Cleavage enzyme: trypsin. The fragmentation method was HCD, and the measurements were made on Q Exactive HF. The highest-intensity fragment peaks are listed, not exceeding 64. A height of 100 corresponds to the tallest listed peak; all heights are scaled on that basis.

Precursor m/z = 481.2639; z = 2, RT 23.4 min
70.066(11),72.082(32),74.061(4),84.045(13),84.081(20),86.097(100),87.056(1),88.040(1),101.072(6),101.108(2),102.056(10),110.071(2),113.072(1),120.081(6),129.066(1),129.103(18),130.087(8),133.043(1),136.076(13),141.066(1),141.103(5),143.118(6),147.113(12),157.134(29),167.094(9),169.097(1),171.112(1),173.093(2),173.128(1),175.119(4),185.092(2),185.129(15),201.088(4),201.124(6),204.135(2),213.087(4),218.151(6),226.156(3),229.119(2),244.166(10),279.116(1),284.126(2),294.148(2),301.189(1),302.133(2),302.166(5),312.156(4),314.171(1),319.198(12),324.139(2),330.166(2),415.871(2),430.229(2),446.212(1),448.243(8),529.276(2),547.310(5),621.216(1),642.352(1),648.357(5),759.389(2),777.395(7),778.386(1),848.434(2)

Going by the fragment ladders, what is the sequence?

Charge 2+ and m/z 481.2639 put the neutral mass of the precursor at 960.513 Da.

We read the y series from the C-terminus, starting from water plus a proton (19.018):
y1 147.113: +128.095 = K
y2 218.151: +71.038 = A
y3 319.198: +101.047 = T
y4 448.243: +129.045 = E
y5 547.310: +99.067 = V
y6 648.357: +101.047 = T
y7 777.395: +129.038 = E
y8 848.434: +71.039 = A
Final y -> MH+: 113.09 = L/I

b-ion series, N-terminus onward, starting at 1.007 (a proton):
b2 185.129: +184.122 = perhaps A + L/I (order unknown)
b3 314.171: +129.042 = E

Peptide: LAETVETAK | calculated mass: 960.513 Da. Caveat: nothing in these steps tells L from I.

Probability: 0.99
Fragment assignments: 86.097 [Imm-L/I]; 72.082 [Imm-V]; 157.134 [a2]; 84.081 [Imm-K-NH3]; 129.103 [y1-H2O]; 185.129 [b2]; 84.045 [Imm-E-H2O]; 147.113 [y1]; 319.198 [y3]; 102.056 [Imm-E]; 130.087 [y1-NH3]; 448.243 [y4]; 777.395 [y7]; 201.124 [y2-NH3]; 218.151 [y2]; 648.357 [y6]; 547.310 [y5]; 312.156 [internal-ETV-H2O]; 74.061 [Imm-T]; 201.088 [internal-AE]; 430.229 [y4-H2O]; 284.126 [internal-AET-H2O]; 759.389 [y7-H2O]; 330.166 [internal-ETV]; 173.093 [internal-TA]; 848.434 [y8]; 302.133 [internal-AET]; 229.119 [internal-VE]; 101.108 [Imm-K]; 301.189 [y3-H2O]; 314.171 [b3]